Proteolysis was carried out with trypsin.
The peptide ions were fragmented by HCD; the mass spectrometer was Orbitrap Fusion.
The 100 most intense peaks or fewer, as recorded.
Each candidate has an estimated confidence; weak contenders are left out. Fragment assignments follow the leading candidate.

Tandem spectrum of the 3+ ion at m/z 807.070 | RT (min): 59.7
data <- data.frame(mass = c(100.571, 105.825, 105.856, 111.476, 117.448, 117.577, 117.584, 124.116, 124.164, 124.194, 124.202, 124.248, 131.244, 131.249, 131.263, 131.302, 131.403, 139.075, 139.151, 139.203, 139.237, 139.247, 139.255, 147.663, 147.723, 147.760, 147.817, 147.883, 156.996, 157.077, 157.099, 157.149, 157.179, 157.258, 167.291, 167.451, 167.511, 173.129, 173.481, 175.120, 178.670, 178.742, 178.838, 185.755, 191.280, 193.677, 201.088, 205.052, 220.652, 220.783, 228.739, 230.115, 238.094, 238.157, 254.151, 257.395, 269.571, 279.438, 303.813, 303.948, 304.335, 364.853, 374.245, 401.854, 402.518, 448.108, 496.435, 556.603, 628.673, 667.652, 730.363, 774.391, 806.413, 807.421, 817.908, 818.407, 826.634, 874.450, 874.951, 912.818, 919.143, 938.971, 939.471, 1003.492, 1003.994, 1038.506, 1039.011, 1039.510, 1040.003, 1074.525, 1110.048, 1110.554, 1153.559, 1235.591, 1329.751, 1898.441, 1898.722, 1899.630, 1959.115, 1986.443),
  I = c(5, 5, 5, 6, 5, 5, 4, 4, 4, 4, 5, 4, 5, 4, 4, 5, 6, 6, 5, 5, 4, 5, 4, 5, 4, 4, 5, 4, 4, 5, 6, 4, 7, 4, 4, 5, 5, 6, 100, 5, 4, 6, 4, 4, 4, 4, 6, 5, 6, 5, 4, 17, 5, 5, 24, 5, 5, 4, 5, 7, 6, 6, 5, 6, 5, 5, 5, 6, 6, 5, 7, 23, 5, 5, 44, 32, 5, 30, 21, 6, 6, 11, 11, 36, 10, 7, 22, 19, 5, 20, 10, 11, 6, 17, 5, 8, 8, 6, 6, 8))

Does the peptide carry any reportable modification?
The answer is no.

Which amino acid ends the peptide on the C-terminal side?
K (lysine).

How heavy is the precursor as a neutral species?
2418.188 Da, i.e. (m/z − 1.00728) × 3.

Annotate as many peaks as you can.
a2 (173.129), int. SAA (230.115), b3-H2O (254.151), y3 (374.245), y13-NH3++ (730.363), y14++ (774.391), y15++ (817.908), y15++ M+1 (818.407), y16++ (874.450), y16++ M+1 (874.951), y17++ (938.971), y17++ M+1 (939.471), y18++ (1003.492), y18++ M+1 (1003.994), y19++ (1039.011), y19++ M+1 (1039.510), y19++ M+2 (1040.003), y20++ (1074.525), y21++ (1110.048), y21++ M+1 (1110.554), y22++ (1153.559), y11 (1235.591)

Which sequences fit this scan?
  LSAAAEELSAQIDESSRGTEVQK, 99%

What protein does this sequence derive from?
Methyl-accepting chemotaxis protein (DVU_2295, Q729Q4), residues 508 to 530.

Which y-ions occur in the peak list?
y3, y11, y14, y15, y16, y17, y18, y19, y20, y21 and y22.